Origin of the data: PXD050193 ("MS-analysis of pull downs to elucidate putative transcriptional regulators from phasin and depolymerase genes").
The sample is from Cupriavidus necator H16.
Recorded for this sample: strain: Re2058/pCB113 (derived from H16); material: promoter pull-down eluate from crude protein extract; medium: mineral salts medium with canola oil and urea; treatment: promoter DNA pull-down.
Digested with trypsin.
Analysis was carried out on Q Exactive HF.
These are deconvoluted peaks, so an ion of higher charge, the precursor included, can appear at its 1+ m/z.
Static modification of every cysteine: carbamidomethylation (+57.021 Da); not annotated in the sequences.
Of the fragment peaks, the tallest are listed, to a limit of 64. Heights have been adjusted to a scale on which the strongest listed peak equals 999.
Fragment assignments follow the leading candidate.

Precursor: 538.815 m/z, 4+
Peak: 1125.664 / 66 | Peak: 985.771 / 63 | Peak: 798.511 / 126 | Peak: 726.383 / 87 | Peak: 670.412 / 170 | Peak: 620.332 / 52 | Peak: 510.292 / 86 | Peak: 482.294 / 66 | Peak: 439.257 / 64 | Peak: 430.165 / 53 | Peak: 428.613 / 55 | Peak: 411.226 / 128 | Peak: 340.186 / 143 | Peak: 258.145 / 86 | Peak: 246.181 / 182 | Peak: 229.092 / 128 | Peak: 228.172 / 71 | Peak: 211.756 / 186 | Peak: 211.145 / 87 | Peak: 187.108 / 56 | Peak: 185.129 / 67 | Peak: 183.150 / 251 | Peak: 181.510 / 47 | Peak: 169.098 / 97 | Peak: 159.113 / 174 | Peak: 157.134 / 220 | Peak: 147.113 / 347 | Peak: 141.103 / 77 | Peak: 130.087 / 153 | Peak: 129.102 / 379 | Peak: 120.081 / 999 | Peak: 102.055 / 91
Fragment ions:
- 102.055: E immonium
- 120.081: F immonium
- 129.102: y1-H2O
- 130.087: y1-NH3
- 141.103: a2
- 147.113: y1
- 157.134: internal AI-CO
- 159.113: internal SV-CO
- 169.098: b2
- 183.150: internal PI-CO
- 185.129: internal AI
- 187.108: internal SV
- 211.145: internal PI
- 228.172: y2-H2O
- 229.092: internal NN
- 246.181: y2
- 258.145: internal SVA
- 340.186: internal PIE
- 411.226: b4
- 439.257: internal PIEV
- 510.292: b5
- 670.412: y6
- 726.383: b7-H2O
- 798.511: y7
- 1125.664: y10
Putative peptide: APIEVFSVAINNVKPVVEVK - 90%
Chemical formula: C100H166N24O28
Calculated monoisotopic mass: 2151.2303 Da
Explained intensity: 89%
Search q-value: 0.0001
Protein: Small ribosomal subunit protein uS7 (rpsG, Q0K610)
Position in protein: 57-76
Measured neutral mass: 2151.231 Da
Residues whose order the peaks leave open: A1-P2, I3-E4, F6-I10, N11-V13, P15-E18